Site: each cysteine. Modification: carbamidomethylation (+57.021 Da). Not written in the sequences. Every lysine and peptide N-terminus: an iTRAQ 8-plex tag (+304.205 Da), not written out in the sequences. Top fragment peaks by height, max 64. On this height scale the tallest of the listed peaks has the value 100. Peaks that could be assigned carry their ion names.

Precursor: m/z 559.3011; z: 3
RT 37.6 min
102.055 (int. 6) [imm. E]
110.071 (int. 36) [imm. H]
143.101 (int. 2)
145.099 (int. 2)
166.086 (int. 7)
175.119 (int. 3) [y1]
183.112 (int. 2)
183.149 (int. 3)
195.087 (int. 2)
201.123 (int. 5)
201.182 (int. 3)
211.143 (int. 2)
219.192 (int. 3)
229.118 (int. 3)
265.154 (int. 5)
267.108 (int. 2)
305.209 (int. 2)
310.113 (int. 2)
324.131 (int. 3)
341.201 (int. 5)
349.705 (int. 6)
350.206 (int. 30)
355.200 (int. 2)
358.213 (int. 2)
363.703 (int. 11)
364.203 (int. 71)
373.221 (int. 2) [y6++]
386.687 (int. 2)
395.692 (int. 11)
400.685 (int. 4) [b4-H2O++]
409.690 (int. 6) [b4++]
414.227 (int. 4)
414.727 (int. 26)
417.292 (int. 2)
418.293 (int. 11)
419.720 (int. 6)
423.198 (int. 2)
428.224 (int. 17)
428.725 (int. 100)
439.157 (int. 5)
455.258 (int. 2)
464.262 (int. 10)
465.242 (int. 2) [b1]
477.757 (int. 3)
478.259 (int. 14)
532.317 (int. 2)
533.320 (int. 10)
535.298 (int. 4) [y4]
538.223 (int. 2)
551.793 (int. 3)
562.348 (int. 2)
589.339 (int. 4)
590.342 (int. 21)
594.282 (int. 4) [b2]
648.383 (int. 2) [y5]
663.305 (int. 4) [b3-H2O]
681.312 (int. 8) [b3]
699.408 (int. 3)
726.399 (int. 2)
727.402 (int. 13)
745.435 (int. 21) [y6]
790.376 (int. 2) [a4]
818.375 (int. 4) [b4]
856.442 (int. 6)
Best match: CESHIPLFVNR [99%]
Modified residues: only the fixed ones; Precursor mass error: -0.2 ppm; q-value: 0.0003; Protein's organism: Penaeus vannamei; Observed mass: 1674.881 Da

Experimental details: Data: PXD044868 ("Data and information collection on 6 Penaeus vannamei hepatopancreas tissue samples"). The sample originates from Penaeus vannamei. Cleavage enzyme: trypsin. Source instrument: Q Exactive HF.